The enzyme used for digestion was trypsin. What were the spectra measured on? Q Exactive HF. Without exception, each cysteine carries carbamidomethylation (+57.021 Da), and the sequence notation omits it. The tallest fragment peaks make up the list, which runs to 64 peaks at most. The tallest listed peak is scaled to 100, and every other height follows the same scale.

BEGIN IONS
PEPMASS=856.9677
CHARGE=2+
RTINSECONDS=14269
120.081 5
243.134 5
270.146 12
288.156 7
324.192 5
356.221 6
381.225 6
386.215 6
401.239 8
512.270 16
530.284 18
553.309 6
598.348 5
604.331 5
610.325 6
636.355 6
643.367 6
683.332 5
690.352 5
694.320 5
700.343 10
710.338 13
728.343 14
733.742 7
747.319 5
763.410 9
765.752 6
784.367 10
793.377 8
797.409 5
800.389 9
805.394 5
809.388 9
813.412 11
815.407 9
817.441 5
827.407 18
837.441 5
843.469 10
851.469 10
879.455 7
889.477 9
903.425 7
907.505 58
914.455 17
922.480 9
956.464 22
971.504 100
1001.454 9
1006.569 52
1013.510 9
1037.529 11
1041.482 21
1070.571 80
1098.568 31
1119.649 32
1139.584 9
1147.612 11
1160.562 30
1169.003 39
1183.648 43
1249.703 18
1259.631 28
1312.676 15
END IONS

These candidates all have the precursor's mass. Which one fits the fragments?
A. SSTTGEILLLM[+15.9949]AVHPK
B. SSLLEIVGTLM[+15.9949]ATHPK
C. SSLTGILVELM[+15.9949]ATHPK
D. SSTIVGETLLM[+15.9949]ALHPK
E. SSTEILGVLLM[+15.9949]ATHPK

Best fit: B

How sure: very high
What each peak is: 381.225 (y3 +HPK), 553.309 (y5 +AT), 700.343 (y6 +M[+15.9949]), 971.504 (y9 +GTL), 1070.571 (y10 +V), 1183.648 (y11 +I), 1312.676 (y12 +E), 288.156 (b3 +SSL), 401.239 (b4 +L), 530.284 (b5 +E), 643.367 (b6 +I), 907.505 (y9-CH4SO), 1006.569 (y10-CH4SO), 1119.649 (y11-CH4SO), 270.146 (b3-H2O), 512.270 (b5-H2O), 356.221 (int. LLE)